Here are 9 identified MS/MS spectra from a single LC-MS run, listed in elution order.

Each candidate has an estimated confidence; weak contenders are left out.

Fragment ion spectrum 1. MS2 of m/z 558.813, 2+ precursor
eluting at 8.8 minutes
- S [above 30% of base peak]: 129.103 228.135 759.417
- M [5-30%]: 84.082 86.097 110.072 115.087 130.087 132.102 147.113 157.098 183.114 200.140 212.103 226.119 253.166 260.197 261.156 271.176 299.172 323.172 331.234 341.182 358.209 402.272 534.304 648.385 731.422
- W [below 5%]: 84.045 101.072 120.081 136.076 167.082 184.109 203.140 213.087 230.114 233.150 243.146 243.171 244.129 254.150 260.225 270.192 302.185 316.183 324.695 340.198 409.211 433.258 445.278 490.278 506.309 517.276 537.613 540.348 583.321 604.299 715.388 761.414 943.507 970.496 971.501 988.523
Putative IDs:
  LRYTPQPNK: 99%
Identified fragments: 84.05 Imm-Q-NH3; 84.08 Imm-K-NH3; 86.10 Imm-L/I; 101.07 Imm-Q; 129.10 y1-H2O; 130.09 y1-NH3; 136.08 Imm-Y; 147.11 y1; 243.15 y2-H2O; 244.13 y2-NH3; 253.17 b2-NH3; 261.16 y2; 270.19 b2; 316.18 b5++; 323.17 int(PQP); 340.20 y3-H2O; 341.18 y3-NH3; 358.21 y3; 433.26 b3; 506.31 a4; 517.28 b4-NH3; 534.30 b4; 583.32 y5; 731.42 a6; 759.42 b6

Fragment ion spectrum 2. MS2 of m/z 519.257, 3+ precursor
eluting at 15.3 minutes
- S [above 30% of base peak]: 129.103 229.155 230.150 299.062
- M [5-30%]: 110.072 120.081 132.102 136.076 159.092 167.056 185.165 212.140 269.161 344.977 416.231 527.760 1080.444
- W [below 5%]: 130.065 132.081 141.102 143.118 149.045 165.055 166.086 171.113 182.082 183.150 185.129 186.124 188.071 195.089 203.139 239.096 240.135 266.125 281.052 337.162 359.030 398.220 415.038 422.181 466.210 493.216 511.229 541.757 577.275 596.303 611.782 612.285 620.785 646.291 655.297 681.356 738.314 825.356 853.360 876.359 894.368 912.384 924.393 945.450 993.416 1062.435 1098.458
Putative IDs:
  TKWGGSAEAGHASSPL: 99%
Identified fragments: 110.07 Imm-H; 132.10 y1; 159.09 Imm-W; 212.14 b2-H2O; 229.16 y2; 230.15 b2; 266.13 int(AGH); 337.16 int(AGHA); 398.22 b3-H2O; 416.23 b3; 541.76 b11++; 577.28 b12++; 611.78 b13-H2O++; 612.29 b13-H2O++ 13C; 620.79 b13++; 655.30 b14-H2O++; 945.45 b10

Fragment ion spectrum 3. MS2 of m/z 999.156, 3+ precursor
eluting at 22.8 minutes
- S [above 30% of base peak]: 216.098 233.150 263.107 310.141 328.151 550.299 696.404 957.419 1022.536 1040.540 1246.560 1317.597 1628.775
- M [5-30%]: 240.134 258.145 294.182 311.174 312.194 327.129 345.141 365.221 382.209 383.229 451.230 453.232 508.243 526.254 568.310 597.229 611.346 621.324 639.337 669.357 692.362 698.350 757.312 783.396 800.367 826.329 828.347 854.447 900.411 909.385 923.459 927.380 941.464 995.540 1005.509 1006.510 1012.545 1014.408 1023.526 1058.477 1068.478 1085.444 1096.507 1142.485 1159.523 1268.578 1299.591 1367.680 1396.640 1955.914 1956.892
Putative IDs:
  NTEKPVNASVPTEPTIASTTGSDHAEQTL: 99%
Identified fragments: 216.10 b2; 233.15 y2; 240.13 int(EK-H2O); 258.15 int(EK); 294.18 int(PTI-H2O); 310.14 int(PTE-H2O); 311.17 int(PVN); 312.19 int(PTI); 327.13 b3-H2O; 328.15 int(PTE); 345.14 b3; 382.21 int(PVNA); 383.23 int(PTIA); 526.25 int(PTEPT); 568.31 int(PVNASV); 639.34 int(PTEPTI); 669.36 b6; 698.35 y6; 783.40 b7; 854.45 b8; 900.41 y8; 923.46 b9-H2O; 941.46 b9; 957.42 y9; 1012.55 a10; 1022.54 b10-H2O; 1023.53 b10-NH3; 1040.54 b10; 1058.48 y10; 1142.49 y11-NH3; 1159.52 y11; 1246.56 y12; 1299.59 y13-H2O; 1317.60 y13; 1367.68 b13; 1628.78 y16; 1955.91 y19

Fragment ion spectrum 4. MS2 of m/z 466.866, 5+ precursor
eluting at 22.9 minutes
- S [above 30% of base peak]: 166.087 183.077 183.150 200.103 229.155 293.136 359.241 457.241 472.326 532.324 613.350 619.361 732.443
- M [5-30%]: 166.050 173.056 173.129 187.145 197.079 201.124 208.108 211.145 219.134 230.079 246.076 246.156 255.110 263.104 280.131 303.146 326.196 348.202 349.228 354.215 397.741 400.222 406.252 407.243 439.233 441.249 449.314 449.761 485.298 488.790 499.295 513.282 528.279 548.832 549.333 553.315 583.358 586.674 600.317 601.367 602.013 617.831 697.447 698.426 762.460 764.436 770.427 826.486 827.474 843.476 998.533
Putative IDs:
  KVGDGATIRVVEEGGKRVAKNF: 90%
Identified fragments: 166.09 y1; 211.15 b2-NH3; 230.08 int(GDG); 263.10 y2-NH3; 280.13 y2; 326.20 y9+++; 400.22 b4; 439.23 b5-H2O; 441.25 b9-NH3++; 449.76 b9++; 457.24 b5; 488.79 y9++; 499.30 b10++; 528.28 b6; 548.83 b11++; 549.33 b11++ 13C; 553.32 y10++; 613.35 b12++; 617.83 y11++

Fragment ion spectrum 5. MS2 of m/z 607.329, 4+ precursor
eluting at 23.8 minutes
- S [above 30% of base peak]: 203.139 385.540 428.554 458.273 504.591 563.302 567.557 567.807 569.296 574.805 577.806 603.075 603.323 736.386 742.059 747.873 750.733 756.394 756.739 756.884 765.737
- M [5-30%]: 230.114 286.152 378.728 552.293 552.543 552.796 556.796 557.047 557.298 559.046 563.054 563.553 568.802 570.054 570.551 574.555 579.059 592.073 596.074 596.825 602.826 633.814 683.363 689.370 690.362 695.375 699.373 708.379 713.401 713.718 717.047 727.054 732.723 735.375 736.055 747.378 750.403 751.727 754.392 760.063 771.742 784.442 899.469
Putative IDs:
  ERERQRLADELDAARKQTGAL: 90%
Identified fragments: 203.14 y2; 230.11 int(QT); 286.15 b2; 385.54 b9+++; 428.55 b10+++; 458.27 y9++; 504.59 b12+++; 568.80 b9-H2O++; 569.30 b9-NH3++; 577.81 b9++; 602.83 parent-H2O++++; 603.08 parent-NH3++++; 603.32 parent-NH3++++ 13C; 633.81 b10-NH3++; 689.37 b17+++; 690.36 b11-NH3++; 742.06 b19+++; 747.38 b12-H2O++; 747.87 b12-NH3++; 765.74 b20+++

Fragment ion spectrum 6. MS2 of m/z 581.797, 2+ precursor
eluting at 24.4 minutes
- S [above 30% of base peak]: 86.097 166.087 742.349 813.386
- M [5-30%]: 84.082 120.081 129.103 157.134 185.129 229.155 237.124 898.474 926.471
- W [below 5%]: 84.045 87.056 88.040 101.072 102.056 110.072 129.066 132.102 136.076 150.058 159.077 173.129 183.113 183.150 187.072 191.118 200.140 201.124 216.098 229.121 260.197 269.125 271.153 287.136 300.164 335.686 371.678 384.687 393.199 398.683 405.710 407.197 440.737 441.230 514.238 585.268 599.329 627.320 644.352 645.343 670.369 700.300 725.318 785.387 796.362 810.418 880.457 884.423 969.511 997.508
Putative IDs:
  GGRENLDAIAF: 99%
Identified fragments: 84.05 Imm-E-H2O; 86.10 Imm-L/I; 87.06 a2; 88.04 Imm-D; 102.06 Imm-E; 120.08 Imm-F; 157.13 int(AI-CO); 159.08 int(DA-CO); 166.09 y1; 185.13 int(AI); 187.07 int(DA); 237.12 y2; 271.15 b3; 371.68 b7++; 398.68 b8-NH3++; 407.20 b8++; 514.24 b5; 599.33 a6; 627.32 b6; 725.32 b7-NH3; 742.35 b7; 785.39 a8; 796.36 b8-NH3; 813.39 b8; 898.47 a9; 926.47 b9; 969.51 a10; 997.51 b10

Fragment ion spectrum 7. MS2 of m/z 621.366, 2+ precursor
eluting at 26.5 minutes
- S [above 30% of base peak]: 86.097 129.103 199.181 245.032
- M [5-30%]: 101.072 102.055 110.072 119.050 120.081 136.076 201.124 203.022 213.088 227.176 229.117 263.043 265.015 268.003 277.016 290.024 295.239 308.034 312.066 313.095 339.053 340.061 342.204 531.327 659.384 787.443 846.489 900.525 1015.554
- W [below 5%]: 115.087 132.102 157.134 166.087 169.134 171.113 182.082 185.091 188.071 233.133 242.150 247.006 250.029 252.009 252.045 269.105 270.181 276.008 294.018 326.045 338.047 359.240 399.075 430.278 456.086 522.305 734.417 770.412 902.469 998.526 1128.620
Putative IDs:
  IIDLQQTAARL: 99%
Identified fragments: 86.10 Imm-L/I; 101.07 Imm-Q; 132.10 y1; 199.18 a2; 201.12 int(ID-CO); 227.18 b2; 229.12 int(ID); 242.15 int(LQ); 342.20 b3; 359.24 y3; 430.28 y4; 531.33 y5; 659.38 y6; 770.41 y7-NH3; 787.44 y7; 900.53 y8; 998.53 y9-NH3; 1015.55 y9

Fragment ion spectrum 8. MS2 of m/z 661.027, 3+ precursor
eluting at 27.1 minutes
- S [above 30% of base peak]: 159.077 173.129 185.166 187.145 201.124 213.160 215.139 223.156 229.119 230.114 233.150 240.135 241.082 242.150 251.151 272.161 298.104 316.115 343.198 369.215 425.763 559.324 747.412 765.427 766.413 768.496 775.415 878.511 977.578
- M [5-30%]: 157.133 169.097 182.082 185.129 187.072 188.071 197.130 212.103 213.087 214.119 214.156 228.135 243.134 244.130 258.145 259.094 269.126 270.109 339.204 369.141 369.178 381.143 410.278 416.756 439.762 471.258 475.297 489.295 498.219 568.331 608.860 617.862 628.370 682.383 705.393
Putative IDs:
  HLKEGTVLVGTVEEGAAGTL: 90%
Identified fragments: 212.10 int(AGT-H2O); 215.14 y2-H2O; 223.16 a2; 230.11 int(AGT); 233.15 y2; 240.14 int(GTV-H2O); 251.15 b2; 258.15 int(GTV); 272.16 y3-H2O; 298.10 int(EEG-H2O); 316.12 int(EEG); 343.20 y4-H2O; 439.76 b8++; 471.26 y6-H2O; 489.30 b9++; 559.32 b11-H2O++; 568.33 b11++; 608.86 b12-H2O++; 617.86 b12++; 682.38 b13++; 747.41 b7-H2O; 765.43 b7; 766.41 b15-H2O++; 775.42 b15++; 878.51 b8; 977.58 b9

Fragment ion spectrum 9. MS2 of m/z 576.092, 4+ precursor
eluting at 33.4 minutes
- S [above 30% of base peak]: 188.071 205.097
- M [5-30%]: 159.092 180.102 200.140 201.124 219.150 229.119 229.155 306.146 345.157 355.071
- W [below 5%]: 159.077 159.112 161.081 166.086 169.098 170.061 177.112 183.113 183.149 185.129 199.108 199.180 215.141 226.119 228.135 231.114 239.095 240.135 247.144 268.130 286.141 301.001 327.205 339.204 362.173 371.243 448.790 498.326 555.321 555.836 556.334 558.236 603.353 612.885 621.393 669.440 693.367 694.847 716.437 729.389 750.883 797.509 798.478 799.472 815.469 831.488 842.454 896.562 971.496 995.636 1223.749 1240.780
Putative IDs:
  AKKNKVQVVDLKFVDLIGTW: 90%
Identified fragments: 159.09 Imm-W; 183.11 b2-NH3; 200.14 b2; 205.10 y1; 306.15 y2; 327.21 int(VQV); 345.16 y3-H2O; 362.17 int(FVD); 371.24 int(KKN); 448.79 b8++; 498.33 b9++; 555.84 b10++; 669.44 b6; 797.51 b7; 896.56 b8; 995.64 b9; 1223.75 b11

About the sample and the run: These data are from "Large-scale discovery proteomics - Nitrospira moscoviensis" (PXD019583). Species sampled: Nitrospira moscoviensis. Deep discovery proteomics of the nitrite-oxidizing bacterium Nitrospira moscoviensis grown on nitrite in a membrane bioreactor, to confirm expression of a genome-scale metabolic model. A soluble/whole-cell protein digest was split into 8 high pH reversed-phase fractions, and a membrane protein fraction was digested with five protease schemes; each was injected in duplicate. Experimental condition: strain: M-1; genome: NZ_CP011801.1; material: cells; medium: NOB mineral salts medium with nitrite; setting: membrane bioreactor, steady state; extract: membrane protein fraction (DDM solubilised). Proteolysis was carried out with chymotrypsin. Source instrument: Q Exactive.